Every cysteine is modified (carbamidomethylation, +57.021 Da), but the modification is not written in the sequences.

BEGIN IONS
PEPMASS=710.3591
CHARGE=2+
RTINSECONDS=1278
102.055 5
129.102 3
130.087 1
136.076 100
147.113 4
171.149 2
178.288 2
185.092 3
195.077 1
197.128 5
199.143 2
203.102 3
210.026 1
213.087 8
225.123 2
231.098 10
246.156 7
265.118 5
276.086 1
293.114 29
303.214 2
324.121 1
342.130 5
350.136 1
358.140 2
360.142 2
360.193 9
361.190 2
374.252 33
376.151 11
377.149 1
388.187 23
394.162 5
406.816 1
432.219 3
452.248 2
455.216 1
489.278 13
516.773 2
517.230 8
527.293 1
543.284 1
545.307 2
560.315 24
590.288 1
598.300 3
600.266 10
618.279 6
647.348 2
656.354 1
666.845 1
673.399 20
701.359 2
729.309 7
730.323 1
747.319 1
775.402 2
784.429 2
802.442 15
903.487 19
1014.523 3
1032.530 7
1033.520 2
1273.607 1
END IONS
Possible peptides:
  [-17.0265]-QLYETELADARK [0.99]
Theoretical neutral mass: 1418.7042 Da; Order not fixed by the main ion series: Q1-L2
Assigned peaks: 136.076 imm. Y | 374.252 y3 | 293.114 int. YE | 560.315 y5 | 388.187 b3 | 673.399 y6 | 903.487 y8 | 802.442 y7 | 489.278 y4 | 376.151 int. YET-H2O | 600.266 b5-H2O | 231.098 int. ET | 360.193 a3 | 517.230 b4 | 213.087 int. ET-H2O | 729.309 b6-H2O | 1032.530 y9 | 618.279 b5 | 102.055 imm. E | 197.128 a2 | 265.118 int. YE-CO | 342.130 int. ETE-H2O | 394.162 int. YET | 147.113 y1 | 129.102 y1-H2O | 203.102 int. ET-CO | 1014.523 y9-H2O | 598.300 y10²⁺ | 303.214 y2 | 701.359 p-H2O²⁺ | 360.142 int. ETE | 225.123 b2 | 516.773 y9²⁺ | 452.248 y8²⁺ | 784.429 y7-H2O | 747.319 b6 | 1273.607 b11 | 130.087 y1-NH3 | 543.284 y5-NH3

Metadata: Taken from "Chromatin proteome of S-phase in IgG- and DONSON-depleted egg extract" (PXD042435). The analysed material came from Xenopus laevis. The sample: material: egg extract replicating chromatin; fraction: band 08. Proteolysis was carried out with trypsin. What were the spectra measured on? Orbitrap Fusion Lumos.